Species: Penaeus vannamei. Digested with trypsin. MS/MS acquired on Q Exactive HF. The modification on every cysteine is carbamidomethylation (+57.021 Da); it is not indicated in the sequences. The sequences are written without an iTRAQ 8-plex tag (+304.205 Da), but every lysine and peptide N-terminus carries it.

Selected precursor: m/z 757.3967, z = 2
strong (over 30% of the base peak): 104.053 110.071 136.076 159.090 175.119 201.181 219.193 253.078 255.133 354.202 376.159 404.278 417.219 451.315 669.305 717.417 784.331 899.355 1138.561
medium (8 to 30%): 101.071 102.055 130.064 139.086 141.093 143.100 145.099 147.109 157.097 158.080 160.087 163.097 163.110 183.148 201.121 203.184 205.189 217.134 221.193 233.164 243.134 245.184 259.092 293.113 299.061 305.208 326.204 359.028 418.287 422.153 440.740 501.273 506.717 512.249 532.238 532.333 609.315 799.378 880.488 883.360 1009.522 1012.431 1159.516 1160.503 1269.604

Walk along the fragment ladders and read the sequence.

The neutral mass of the precursor (m/z 757.3967, 2+) is 1512.779 Da.

b ions, from the N-terminus, starting at a proton (1.007):
b1 404.278: +403.271 = V with the terminal +304.21
b2 532.333: +128.055 = Q
b4 717.417: +185.084 = possibly A + N, or G + Q (order not shown)
b5 880.488: +163.071 = Y
b6 1009.522: +129.034 = E
b7 1138.561: +129.039 = E
b8 1269.604: +131.043 = M
From the last b ion up to MH+ less water: 226.17 = maybe L/I + L/I

That gives VQ[185.084 Da]YEEM[226.17 Da]; these steps do not settle the rest.

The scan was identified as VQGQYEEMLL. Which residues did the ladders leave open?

Gap 185.084 -> GQ (185.080)
Gap 226.17 -> LL (226.168)
Its calculated mass is 1512.780 Da, and the precursor gives 1512.779.

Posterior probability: 99%
Annotation:
245.184,y2
404.278,b1
532.333,b2
717.417,b4
880.488,b5
1009.522,b6
1138.561,b7
1269.604,b8
101.071,imm. Q
102.055,imm. E
104.053,imm. M
136.076,imm. Y